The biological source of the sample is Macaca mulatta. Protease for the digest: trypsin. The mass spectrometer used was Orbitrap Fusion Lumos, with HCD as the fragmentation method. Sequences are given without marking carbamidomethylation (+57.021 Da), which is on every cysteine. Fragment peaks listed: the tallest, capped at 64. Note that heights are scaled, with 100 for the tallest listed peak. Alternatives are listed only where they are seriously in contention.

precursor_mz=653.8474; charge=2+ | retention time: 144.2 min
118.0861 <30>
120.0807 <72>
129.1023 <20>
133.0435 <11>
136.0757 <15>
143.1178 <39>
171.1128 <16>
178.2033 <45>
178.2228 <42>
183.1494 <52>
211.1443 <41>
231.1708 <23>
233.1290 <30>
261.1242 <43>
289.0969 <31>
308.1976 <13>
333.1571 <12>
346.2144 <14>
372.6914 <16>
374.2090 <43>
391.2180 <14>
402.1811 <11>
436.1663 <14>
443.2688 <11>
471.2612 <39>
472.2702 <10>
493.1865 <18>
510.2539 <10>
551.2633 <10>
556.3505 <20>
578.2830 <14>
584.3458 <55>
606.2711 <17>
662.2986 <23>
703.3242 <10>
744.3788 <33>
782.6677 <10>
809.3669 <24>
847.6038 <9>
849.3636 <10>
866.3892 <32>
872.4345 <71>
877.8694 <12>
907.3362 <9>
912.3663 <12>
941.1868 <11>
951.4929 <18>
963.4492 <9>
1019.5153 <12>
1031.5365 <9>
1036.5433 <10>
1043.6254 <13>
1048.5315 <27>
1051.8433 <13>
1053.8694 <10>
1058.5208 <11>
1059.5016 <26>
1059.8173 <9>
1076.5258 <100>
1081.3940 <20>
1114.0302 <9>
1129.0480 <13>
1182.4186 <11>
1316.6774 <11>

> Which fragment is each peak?
118.0861 y1
120.0807 immonium F
133.0435 immonium C(cam)
136.0757 immonium Y
143.1178 int(GI-28)
171.1128 int(GI)
183.1494 a2
211.1443 b2
231.1708 y2
233.1290 int(PY-28)
261.1242 int(PY)
289.0969 int(CQ)
308.1976 b3
333.1571 int(QFG)
374.2090 int(LPY)
402.1811 int(ICQ)
436.1663 int(CQF)
443.2688 a4
471.2612 b4
493.1865 int(CQFG)
556.3505 a5
584.3458 b5
662.2986 int(PYICQ)
744.3788 b6
809.3669 int(PYICQF)
872.4345 b7
1048.5315 a9
1058.5208 b9-18
1059.5016 b9-17
1076.5258 b9

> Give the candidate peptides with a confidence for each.
1. PLPYICQFGIV	high, 99%